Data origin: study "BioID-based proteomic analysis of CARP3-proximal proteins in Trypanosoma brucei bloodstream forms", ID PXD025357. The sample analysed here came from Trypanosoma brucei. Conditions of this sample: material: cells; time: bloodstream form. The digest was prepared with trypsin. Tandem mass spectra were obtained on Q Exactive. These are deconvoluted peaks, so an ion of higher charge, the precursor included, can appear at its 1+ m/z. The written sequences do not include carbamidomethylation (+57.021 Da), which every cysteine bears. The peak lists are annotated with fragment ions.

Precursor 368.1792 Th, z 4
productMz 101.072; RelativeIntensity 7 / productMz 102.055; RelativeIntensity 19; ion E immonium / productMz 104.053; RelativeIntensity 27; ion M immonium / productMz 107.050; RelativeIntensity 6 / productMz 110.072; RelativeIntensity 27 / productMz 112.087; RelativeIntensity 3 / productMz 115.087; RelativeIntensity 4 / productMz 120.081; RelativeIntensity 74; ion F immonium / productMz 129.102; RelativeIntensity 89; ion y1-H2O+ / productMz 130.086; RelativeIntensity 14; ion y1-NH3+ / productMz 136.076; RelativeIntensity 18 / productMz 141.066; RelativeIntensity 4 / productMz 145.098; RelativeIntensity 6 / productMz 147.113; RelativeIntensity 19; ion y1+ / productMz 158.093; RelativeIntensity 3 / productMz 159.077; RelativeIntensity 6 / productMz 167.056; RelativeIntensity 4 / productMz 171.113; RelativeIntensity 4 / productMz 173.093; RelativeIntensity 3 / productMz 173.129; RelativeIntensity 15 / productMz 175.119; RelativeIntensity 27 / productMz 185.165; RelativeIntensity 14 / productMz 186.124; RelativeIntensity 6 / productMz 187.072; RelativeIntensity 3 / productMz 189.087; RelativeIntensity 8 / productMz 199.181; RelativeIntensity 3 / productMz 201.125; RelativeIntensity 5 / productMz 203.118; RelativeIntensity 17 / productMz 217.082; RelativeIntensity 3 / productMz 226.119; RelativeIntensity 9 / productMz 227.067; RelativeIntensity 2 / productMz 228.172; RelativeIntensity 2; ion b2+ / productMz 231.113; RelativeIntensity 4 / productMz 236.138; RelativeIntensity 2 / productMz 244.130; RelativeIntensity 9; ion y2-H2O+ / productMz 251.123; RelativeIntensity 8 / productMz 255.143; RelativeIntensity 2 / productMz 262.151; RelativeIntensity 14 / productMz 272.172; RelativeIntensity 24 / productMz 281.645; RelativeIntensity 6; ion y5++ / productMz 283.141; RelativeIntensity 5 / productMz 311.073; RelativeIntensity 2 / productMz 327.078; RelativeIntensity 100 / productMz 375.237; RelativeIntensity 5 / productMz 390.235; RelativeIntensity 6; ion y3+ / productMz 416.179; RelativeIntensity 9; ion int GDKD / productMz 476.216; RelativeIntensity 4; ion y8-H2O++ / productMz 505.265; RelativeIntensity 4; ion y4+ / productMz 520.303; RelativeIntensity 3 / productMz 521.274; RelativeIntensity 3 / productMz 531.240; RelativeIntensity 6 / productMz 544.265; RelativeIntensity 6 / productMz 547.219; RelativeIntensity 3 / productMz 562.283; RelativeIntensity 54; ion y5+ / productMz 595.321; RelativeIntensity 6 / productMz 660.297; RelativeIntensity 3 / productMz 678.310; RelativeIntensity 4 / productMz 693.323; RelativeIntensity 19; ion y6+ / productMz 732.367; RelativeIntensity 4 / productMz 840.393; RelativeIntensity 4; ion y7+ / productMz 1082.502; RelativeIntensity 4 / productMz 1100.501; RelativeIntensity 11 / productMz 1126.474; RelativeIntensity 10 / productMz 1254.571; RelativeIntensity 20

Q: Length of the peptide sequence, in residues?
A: The peptide has 13 residues.

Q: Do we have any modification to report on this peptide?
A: Nope.

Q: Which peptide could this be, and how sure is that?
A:
* VKSEGEFMGDKDK (99%)

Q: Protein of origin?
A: 60S ribosomal protein L6, putative (Tb10.26.0560, Q389K1), residues 112 to 124.